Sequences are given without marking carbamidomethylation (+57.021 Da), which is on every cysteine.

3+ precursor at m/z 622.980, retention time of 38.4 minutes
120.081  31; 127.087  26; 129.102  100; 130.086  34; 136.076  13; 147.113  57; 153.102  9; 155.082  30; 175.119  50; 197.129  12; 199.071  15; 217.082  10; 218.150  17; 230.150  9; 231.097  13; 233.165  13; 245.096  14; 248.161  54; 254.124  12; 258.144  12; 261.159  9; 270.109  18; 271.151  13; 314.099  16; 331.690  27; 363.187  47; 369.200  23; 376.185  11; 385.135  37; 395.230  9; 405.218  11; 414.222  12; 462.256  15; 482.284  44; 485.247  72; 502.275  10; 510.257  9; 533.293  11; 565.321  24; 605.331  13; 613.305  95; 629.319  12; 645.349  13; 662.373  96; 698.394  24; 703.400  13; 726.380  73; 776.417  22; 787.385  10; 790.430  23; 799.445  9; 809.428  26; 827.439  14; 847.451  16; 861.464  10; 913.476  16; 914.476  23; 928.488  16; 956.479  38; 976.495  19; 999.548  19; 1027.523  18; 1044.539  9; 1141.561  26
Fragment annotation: 175.119 y1 +R, 369.200 y3 +GH, 482.284 y4 +L, 629.319 y5 +M[+15.9949], 271.151 b2 +NR, 485.247 b4 +VD, 613.305 b5 +Q, 827.439 b7 +LT, 414.222 b7(2+), 956.479 b8 +E, 1027.523 b9 +A, 1141.561 b10 +N, 565.321 y5-CH4SO, 662.373 y6-CH4SO, 776.417 y7-CH4SO, 847.451 y8-CH4SO, 976.495 y9-CH4SO, 254.124 b2-NH3, 809.428 b7-H2O, 405.218 b7-H2O(2+), 799.445 a7, 928.488 a8
Ranking:
1. NRVDQLTEANPM[+15.9949]LGHR (99%)
Modified residues: oxidation on M12 | Formula: C76H127N27O26S | Calculated monoisotopic mass: 1865.9166 Da | Cleavages seen: 11 of 15 | Precursor neutral mass: 1865.918 Da

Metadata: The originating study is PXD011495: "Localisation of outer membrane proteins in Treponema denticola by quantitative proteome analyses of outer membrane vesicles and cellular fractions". Sample species: Treponema denticola ATCC 35405. Proteins were subjected to digestion with trypsin. The instrument in this experiment was Q Exactive.